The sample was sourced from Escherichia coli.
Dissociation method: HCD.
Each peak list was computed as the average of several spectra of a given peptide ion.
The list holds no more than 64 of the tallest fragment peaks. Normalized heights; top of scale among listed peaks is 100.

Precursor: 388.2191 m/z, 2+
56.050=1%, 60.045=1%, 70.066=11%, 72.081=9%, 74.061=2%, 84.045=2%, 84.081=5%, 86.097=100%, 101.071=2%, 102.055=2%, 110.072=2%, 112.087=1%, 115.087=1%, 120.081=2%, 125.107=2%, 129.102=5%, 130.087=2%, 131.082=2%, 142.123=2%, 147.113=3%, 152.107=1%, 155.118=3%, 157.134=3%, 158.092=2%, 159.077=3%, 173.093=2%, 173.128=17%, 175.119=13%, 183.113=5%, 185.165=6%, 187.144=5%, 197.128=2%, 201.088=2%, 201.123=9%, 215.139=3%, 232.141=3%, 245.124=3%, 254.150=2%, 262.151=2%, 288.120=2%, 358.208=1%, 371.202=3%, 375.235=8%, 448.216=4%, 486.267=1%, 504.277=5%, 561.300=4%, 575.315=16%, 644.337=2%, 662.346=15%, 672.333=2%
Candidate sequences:
1. LSAELSR	almost certain
Modified residues: none; Monoisotopic mass: 774.4236 Da; Share of listed intensity explained: 71%; Source protein: RNA polymerase-associated protein RapA (rapA, P60240); Protein positions: 914-920; Taxon: Escherichia coli; Residues the ladder does not order: none
Peak identities:
175.119: y1+
262.151: y2+
375.235: y3+
504.277: y4+
575.315: y5+
662.346: y6+
201.123: b2+
158.092: y1-NH3+
245.124: y2-NH3+
358.208: y3-NH3+
486.267: y4-H2O+
644.337: y6-H2O+
183.113: b2-H2O+
254.150: b3-H2O+
173.128: a2+
131.082: int SA-CO
159.077: int SA
173.093: int AE-CO
201.088: int AE
288.120: int SAE
60.045: imm S
84.045: imm E-H2O
86.097: imm L/I
102.055: imm E
112.087: imm R-NH3